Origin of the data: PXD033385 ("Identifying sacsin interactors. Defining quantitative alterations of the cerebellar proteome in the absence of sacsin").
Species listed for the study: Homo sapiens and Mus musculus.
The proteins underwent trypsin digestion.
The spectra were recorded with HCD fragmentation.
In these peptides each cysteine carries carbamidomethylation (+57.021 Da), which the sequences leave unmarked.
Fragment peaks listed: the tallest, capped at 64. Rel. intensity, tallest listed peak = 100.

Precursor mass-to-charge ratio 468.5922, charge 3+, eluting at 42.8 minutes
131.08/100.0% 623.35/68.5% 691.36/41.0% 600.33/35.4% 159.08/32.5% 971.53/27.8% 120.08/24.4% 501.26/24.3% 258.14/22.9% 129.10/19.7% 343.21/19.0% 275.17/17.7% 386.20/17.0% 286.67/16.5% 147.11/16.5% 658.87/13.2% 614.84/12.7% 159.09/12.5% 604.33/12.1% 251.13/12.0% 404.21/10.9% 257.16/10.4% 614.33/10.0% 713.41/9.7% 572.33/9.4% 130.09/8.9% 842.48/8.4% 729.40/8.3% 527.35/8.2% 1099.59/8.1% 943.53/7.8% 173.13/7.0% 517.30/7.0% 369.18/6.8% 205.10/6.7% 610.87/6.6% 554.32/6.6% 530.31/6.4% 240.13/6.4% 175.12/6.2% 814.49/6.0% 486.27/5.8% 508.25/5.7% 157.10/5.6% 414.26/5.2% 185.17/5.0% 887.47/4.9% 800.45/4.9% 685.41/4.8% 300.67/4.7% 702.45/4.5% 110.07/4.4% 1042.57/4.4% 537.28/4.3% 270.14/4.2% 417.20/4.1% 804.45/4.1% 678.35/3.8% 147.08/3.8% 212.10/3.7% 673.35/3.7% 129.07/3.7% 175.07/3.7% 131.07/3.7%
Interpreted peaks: 147.11 y1, 275.17 y2, 404.21 y3, 517.30 y4, 604.33 y5, 691.36 y6, 804.45 y7, 530.31 y9++, 623.35 y10++, 658.87 y11++, 159.08 b2, 501.26 b4, 251.13 b4++, 600.33 b5, 300.67 b5++, 713.41 b6, 800.45 b7, 887.47 b8, 129.10 y1-H2O, 130.09 y1-NH3, 257.16 y2-H2O, 258.14 y2-NH3, 386.20 y3-H2O, 673.35 y6-H2O, 614.84 y10-NH3++, 131.08 a2, 572.33 a5, 685.41 a6, 147.08 internal-SS-CO, 175.07 internal-SS, 417.20 internal-SSIE, 159.09 W immonium
Ranking:
#1 SAWRVISSIEQK: near certain, 99%
Mods: none
Elemental formula: C62H102N18O19
Calculated monoisotopic mass: 1402.7569 Da
Bonds covered: 11 of 11
Measured neutral mass: 1402.755 Da
Stretches of unproven order: none